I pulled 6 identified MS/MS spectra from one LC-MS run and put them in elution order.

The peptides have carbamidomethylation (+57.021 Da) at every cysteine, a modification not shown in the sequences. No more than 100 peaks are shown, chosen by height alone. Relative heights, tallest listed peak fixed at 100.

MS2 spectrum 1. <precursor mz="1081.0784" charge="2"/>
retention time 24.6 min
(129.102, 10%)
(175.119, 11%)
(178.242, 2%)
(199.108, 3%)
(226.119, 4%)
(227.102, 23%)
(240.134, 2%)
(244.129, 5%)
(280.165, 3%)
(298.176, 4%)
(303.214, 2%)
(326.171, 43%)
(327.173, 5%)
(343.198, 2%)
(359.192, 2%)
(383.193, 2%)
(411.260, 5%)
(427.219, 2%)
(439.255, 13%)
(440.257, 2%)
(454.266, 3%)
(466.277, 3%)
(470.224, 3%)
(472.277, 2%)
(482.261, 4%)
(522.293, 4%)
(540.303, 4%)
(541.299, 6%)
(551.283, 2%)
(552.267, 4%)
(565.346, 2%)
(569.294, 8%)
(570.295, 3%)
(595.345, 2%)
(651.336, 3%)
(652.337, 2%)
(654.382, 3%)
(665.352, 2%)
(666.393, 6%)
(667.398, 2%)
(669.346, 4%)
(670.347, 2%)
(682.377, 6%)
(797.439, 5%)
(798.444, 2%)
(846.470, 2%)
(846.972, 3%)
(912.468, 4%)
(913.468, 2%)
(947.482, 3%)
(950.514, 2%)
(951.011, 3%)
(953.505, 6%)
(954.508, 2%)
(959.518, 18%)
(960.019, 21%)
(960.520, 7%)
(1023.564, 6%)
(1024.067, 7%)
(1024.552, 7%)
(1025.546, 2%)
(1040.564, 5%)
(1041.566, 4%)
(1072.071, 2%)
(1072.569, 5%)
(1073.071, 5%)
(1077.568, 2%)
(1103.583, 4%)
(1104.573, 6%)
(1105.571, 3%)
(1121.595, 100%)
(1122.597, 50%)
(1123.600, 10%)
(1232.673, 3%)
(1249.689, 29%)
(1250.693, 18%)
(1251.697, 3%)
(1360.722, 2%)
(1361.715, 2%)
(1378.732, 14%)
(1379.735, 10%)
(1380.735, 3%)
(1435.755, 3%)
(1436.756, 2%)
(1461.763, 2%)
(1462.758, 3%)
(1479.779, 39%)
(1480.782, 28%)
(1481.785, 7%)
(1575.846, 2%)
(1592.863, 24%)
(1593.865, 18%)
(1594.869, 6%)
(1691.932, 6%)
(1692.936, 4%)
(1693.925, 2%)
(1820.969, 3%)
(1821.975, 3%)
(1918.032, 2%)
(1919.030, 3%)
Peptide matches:
1. (pyro)-QKTEVKPVKDYPIDAVYGK - high
Cleavages seen: 4 of 18
Peak identities:
y14	1592.863
y14 13C	1593.865
b12-H2O	1378.732
y1-H2O	129.102
b12-H2O 13C	1379.735
b5	569.294
y15	1691.932
y14 13C2	1594.869
a5	541.299
parent-NH3²⁺	1072.569
parent-NH3²⁺ 13C	1073.071
b5-NH3	552.267
y15 13C	1692.936
y15²⁺ 13C	846.972
b12-H2O 13C2	1380.735
y16 13C	1821.975
b4	470.224
b5 13C	570.295
y16	1820.969
y15²⁺	846.470
y14-NH3	1575.846
b2	240.134
y15 13C2	1693.925
parent-H2O²⁺	1072.071
b5-H2O	551.283

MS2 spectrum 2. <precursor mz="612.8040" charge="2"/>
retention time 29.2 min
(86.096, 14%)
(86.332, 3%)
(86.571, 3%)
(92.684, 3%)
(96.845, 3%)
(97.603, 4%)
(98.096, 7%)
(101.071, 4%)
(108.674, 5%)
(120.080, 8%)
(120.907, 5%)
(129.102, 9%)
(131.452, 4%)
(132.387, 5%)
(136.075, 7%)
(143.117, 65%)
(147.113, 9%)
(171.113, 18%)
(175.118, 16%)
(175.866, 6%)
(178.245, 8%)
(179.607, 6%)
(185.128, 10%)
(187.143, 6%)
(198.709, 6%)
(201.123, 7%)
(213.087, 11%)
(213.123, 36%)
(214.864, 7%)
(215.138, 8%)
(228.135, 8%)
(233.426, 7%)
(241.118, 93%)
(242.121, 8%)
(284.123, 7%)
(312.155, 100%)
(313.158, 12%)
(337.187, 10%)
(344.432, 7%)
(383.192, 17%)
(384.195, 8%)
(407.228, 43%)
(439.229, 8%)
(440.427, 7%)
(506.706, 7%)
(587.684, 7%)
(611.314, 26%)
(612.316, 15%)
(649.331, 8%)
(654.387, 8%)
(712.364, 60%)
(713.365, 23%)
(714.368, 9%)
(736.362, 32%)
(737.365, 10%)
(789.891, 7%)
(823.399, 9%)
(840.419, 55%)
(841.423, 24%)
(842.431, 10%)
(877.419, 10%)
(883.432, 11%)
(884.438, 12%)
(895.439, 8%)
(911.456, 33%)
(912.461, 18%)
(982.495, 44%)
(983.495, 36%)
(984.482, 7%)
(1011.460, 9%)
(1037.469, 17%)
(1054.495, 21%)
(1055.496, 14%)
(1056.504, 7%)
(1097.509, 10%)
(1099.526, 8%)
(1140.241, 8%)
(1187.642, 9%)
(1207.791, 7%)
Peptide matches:
1. GIGNFSNQPYK - very high
Cleavages seen: 7 of 10
Peak identities:
a2	143.117
y3	407.228
y6	736.362
y9	1054.495
b2	171.113
y9-NH3	1037.469
y9 13C	1055.496
immonium L/I	86.096
y7 13C	884.438
y7	883.432
y6 13C	737.365
y1-H2O	129.102
y1	147.113
y5	649.331
immonium F	120.080
b3	228.135
y9 13C2	1056.504
immonium Y	136.075
immonium Q	101.071

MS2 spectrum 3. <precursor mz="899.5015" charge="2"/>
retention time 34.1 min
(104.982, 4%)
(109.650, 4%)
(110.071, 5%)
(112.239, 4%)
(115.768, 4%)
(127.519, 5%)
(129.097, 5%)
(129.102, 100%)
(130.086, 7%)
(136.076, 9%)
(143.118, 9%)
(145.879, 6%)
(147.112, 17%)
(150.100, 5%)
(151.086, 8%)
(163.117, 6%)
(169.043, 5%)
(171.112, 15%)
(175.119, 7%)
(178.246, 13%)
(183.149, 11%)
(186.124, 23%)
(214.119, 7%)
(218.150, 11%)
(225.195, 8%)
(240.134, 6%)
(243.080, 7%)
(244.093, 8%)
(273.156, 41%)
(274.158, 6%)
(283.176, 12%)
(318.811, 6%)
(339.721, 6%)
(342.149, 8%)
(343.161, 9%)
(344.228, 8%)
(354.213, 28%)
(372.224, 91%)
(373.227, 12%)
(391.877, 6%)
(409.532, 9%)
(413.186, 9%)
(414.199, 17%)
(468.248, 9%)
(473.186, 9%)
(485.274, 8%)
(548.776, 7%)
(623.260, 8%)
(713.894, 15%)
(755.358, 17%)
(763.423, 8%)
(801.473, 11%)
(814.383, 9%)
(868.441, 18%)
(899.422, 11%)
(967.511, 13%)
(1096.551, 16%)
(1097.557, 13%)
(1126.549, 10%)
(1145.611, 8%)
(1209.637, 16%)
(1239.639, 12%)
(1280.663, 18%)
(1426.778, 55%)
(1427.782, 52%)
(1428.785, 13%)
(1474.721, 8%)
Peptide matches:
1. SGKVPGKIDDEIVELAK - high
Cleavages seen: 5 of 16
Peak identities:
y1-H2O	129.102
b4	372.224
y13	1426.778
y13 13C	1427.782
b3	273.156
b4-H2O	354.213
y1	147.112
y13²⁺	713.894
y13 13C2	1428.785
b4 13C	373.227
int(PGK)	283.176
y7	801.473
y2	218.150
int(IDDE)	473.186
a4	344.228
y14²⁺	763.423
y1-NH3	130.086
b3 13C	274.158

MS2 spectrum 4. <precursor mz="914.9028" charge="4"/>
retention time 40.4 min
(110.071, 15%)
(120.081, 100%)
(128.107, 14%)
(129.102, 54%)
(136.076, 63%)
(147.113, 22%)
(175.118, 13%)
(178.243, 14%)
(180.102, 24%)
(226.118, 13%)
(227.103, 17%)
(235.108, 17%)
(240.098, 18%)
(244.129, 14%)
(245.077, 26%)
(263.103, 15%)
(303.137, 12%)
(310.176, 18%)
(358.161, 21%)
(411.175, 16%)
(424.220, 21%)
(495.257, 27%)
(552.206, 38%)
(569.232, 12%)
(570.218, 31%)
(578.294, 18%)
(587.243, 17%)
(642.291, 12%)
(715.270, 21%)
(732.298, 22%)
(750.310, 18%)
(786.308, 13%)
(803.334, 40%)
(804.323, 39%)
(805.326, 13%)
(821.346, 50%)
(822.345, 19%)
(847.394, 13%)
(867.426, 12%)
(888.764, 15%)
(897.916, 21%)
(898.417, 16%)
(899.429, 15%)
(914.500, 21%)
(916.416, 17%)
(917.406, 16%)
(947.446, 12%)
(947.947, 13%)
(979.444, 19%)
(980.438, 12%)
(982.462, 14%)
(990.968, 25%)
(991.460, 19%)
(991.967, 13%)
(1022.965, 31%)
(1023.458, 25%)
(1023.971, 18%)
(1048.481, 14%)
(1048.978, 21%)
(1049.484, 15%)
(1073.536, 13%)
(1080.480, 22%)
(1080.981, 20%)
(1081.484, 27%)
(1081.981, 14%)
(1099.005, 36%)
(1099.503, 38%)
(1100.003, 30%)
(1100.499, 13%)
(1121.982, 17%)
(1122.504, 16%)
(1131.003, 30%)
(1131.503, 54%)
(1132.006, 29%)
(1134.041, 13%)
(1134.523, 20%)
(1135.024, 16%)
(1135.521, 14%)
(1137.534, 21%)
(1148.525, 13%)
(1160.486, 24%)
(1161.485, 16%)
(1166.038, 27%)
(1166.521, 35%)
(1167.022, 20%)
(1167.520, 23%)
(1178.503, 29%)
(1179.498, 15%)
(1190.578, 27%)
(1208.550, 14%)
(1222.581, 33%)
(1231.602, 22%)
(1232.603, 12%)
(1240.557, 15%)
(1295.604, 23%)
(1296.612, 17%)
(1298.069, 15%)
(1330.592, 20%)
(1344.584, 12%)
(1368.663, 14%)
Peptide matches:
1. QQDNTYAIEDFATDSYTNFHGTHTSGIM(ox)AGGYK - very high
Cleavages seen: 18 of 32
Peak identities:
immonium F	120.081
immonium Y	136.076
y1-H2O	129.102
y21²⁺ 13C	1131.503
b7	821.346
b7-H2O	803.334
b7-NH3	804.323
y21-CH4SO²⁺ 13C	1099.503
y21-CH4SO²⁺	1099.005
y22²⁺	1166.521
b5-NH3	570.218
y19²⁺	1022.965
y21²⁺	1131.003
y21-CH4SO²⁺ 13C2	1100.003
b10	1178.503
y21²⁺ 13C2	1132.006
y20²⁺ 13C2	1081.484
y5	495.257
int(ED)	245.077
y19²⁺ 13C	1023.458
y19-CH4SO²⁺	990.968
b10-H2O	1160.486
y13	1295.604
y22²⁺ 13C2	1167.520
y20²⁺	1080.480
b6-H2O	732.298
y1	147.113
y13-CH4SO	1231.602
int(IED)	358.161
y17²⁺	897.916
y4	424.220
y20-CH4SO²⁺ 13C	1048.978
y11	1137.534
y20²⁺ 13C	1080.981
y22-CH4SO²⁺	1134.523
y22²⁺ 13C	1167.022
y18²⁺	979.444
b7 13C	822.345
y2	310.176
y6-CH4SO	578.294
b2-NH3	240.098
b6	750.310
y21-H2O²⁺	1121.982
y13 13C	1296.612
int(YA)	235.108
b5	587.243
y22-CH4SO²⁺ 13C	1135.024
b8-NH3	917.406
y17²⁺ 13C	898.417
b10-H2O 13C	1161.485
y20-CH4SO²⁺ 13C2	1049.484
immonium H	110.071
int(DF)	263.103
b10 13C	1179.498
y14-CH4SO	1368.663
y20-CH4SO²⁺	1048.481
y22-CH4SO²⁺ 13C2	1135.521
y20²⁺ 13C3	1081.981
y10-H2O	982.462
y11-CH4SO	1073.536
b7-NH3 13C	805.326
y18-CH4SO²⁺ 13C	947.947
y21-CH4SO²⁺ 13C3	1100.499
y16²⁺	847.394
y13-CH4SO 13C	1232.603
y18-CH4SO²⁺	947.446
b5-H2O	569.232
y6	642.291

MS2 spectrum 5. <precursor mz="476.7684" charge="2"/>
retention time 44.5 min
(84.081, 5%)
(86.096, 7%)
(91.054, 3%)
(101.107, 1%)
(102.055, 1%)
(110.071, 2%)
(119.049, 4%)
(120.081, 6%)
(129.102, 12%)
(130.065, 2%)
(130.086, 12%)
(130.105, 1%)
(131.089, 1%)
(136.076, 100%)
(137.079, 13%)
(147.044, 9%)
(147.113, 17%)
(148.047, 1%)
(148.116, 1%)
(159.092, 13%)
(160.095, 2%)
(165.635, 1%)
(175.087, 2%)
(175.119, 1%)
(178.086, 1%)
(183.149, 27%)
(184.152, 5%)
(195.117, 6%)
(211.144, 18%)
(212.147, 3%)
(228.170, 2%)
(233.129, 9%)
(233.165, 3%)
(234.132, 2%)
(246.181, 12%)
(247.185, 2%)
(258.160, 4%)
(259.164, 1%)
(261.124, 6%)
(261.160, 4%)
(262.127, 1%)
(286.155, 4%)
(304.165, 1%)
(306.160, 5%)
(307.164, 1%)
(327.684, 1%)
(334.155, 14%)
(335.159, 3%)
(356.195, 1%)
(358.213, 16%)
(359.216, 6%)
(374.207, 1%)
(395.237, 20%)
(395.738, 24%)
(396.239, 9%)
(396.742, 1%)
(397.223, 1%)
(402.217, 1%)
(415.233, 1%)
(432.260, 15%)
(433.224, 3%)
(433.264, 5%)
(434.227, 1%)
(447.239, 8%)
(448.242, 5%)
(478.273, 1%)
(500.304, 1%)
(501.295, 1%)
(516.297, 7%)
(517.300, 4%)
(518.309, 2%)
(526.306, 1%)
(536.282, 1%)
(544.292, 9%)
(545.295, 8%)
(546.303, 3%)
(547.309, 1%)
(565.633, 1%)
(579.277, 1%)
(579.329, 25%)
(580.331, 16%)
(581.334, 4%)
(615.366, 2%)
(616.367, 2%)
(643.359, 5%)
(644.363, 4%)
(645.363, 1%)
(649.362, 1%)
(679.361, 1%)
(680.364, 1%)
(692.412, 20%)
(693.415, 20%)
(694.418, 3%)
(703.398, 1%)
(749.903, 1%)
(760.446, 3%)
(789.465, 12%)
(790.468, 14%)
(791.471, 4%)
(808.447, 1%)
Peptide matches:
1. YPLFWVK - very high
Cleavages seen: 6 of 6
Peak identities:
immonium Y	136.076
int(PL-CO)	183.149
y4	579.329
y5	692.412
y6²⁺	395.237
int(PL)	211.144
y1	147.113
y4 13C	580.331
int(PLF)	358.213
y3	432.260
int(FW)	334.155
immonium W	159.092
immonium Y 13C	137.079
y1-H2O	129.102
y6	789.465
y2	246.181
y1-NH3	130.086
a2	233.129
int(PLFW)	544.292
int(LFW)	447.239
immonium L/I	86.096
int(PLF) 13C	359.216
immonium F	120.081
b2	261.124
immonium K-NH3	84.081
y3 13C	433.264
int(PL-CO) 13C	184.152
int(PLFWV)	643.359
int(FW-CO)	306.160
int(WV-CO)	258.160
int(LF)	261.160
int(PLFWV) 13C	644.363
int(WV)	286.155
y4 13C2	581.334
int(LFWV)	546.303
int(FW) 13C	335.159
int(FWV)	433.224
int(PL) 13C	212.147
int(LF-CO)	233.165
a2 13C	234.132
y2-H2O	228.170
y2 13C	247.185
immonium W 13C	160.095
y1 13C	148.116
b2 13C	262.127
b3	374.207
int(PLFWV) 13C2	645.363
y1-H2O 13C	130.105
y3-NH3	415.233
int(FWV) 13C	434.227
int(LFWV) 13C	547.309
int(WV-CO) 13C	259.164
int(FW-CO) 13C	307.164
y1-NH3 13C	131.089
b3-H2O	356.195
immonium K	101.107

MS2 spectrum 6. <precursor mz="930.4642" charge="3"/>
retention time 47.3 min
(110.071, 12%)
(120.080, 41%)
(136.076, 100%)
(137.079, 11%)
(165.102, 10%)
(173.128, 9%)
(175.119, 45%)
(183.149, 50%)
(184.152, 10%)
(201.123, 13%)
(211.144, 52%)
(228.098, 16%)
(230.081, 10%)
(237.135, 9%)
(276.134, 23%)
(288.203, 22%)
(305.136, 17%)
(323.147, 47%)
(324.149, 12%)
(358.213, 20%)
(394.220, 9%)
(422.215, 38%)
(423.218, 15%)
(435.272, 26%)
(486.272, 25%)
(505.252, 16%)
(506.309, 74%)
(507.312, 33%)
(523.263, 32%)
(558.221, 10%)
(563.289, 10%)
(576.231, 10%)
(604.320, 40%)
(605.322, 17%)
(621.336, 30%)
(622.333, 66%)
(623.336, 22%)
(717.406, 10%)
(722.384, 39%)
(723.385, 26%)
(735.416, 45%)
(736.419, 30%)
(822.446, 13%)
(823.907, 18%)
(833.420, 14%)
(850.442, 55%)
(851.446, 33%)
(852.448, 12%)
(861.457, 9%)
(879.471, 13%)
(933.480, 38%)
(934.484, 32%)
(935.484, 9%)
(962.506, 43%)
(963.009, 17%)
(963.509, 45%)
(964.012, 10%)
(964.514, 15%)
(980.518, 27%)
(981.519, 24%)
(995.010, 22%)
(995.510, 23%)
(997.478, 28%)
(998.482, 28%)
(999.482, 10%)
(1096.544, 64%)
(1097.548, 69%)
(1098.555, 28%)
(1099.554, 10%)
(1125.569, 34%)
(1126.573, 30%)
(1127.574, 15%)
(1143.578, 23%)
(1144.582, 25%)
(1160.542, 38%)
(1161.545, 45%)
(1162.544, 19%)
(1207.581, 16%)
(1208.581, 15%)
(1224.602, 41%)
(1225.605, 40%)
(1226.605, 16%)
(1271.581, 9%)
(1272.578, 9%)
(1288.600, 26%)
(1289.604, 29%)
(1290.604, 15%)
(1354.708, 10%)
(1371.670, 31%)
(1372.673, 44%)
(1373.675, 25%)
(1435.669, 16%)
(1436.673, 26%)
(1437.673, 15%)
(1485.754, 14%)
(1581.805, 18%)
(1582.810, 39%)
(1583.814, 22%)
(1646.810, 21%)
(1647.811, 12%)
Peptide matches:
1. GQHVTVISGTYPLFQYM(ox)QTDAFIR with an M+1 precursor - high
Cleavages seen: 20 of 23
Peak identities:
immonium Y	136.076
y4	506.309
y9-CH4SO 13C	1097.548
b6	622.333
y9-CH4SO	1096.544
y7	850.442
int(PL)	211.144
int(PL-CO)	183.149
b3	323.147
y9 13C	1161.545
b10-H2O 13C	963.509
b7	735.416
y1	175.119
y11-CH4SO 13C	1372.673
b10-H2O	962.506
immonium F	120.080
y10-CH4SO	1224.602
y10-CH4SO 13C	1225.605
b6-H2O	604.320
y6	722.384
y13-CH4SO 13C	1582.810
y8-CH4SO	933.480
y9	1160.542
b4	422.215
b11-H2O	1125.569
y7 13C	851.446
y4 13C	507.312
b5	523.263
y8-CH4SO 13C	934.484
y11-CH4SO	1371.670
b11-H2O 13C	1126.573
y5	621.336
b7 13C	736.419
y10 13C	1289.604
y8	997.478
y9-CH4SO 13C2	1098.555
y8 13C	998.482
b10	980.518
y6 13C	723.385
y3	435.272
y10	1288.600
y11 13C	1436.673
int(PLFQ)	486.272
b11 13C	1144.582
y11-CH4SO 13C2	1373.675
b10 13C	981.519
b11	1143.578
int(FQ)	276.134
b6 13C	623.336
y13-CH4SO 13C2	1583.814
y2	288.203
int(PLF)	358.213
y9 13C2	1162.544
y13-CH4SO	1581.805
b3-H2O	305.136
b6-H2O 13C	605.322
b5-H2O	505.252
y11	1435.669
y10-CH4SO 13C2	1226.605
y10 13C2	1290.604
y11 13C2	1437.673
b11-H2O 13C2	1127.574
b4 13C	423.218
b10-H2O 13C2	964.514
y7-NH3	833.420
b8	822.446
b9	879.471
int(VT)	201.123
b3 13C	324.149
y7 13C2	852.448
immonium H	110.071
immonium Y 13C	137.079
y8 13C2	999.482
y9-CH4SO 13C3	1099.554
b7-H2O	717.406
int(PL-CO) 13C	184.152
b11-H2O²⁺	563.289
y10-NH3	1271.581
int(VT-CO)	173.128
b9-H2O	861.457
int(HV)	237.135
a4	394.220
y8-CH4SO 13C2	935.484
y10-NH3 13C	1272.578

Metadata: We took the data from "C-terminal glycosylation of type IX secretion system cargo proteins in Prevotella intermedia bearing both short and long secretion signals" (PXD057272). Organism of origin: Prevotella intermedia ATCC 25611 = DSM 20706. The sample: strain: ATCC 25611; medium: brain-heart infusion and tryptic soy broth with hemin, vitamin K and cysteine; time: 24 h growth. Digest: trypsin. Mass spectrometer: Orbitrap Fusion Lumos.